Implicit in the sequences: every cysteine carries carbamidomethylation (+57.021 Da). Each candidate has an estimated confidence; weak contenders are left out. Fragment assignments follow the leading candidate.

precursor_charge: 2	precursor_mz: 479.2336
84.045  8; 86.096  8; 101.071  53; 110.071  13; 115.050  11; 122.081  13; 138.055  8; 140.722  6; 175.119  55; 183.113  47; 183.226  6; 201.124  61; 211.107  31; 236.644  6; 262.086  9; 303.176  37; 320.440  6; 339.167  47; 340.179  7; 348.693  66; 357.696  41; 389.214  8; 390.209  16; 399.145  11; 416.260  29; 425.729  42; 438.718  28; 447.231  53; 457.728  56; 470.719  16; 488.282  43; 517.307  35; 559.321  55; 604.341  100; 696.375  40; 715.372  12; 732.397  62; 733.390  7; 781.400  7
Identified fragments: 110.071: imm(H); 115.050: b(1); 175.119: y(1); 262.086: b(2); 340.179: y(6)-NH3++; 348.693: y(6)++; 389.214: y(3); 399.145: b(3); 447.231: p-CH4SO++; 470.719: p-NH3++; 488.282: y(4); 559.321: y(5); 696.375: y(6)
Peptide: (carb)-AM(ox)HAVVDR
Certainty: 0.85
Modified residues: carbamylation on the N-terminus and oxidation on M2
Formula: C38H64N14O13S
Calculated mass: 956.4498 Da
Mass error: +3.0 ppm
Share of listed intensity explained: 33%
Cleavages seen: 6 of 7
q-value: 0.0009
From protein: Ribulose bisphosphate carboxylase large chain (cbbL, P54205)
Residues: 291-298
Organism: Synechocystis sp.
Observed mass: 956.453 Da

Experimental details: Organism of origin: Synechocystis sp. PCC 6803 substr. GT-S. The sample: treatment: BS3 chemical cross-linking. Protein cleavage by trypsin. The instrument in this experiment was Q Exactive HF.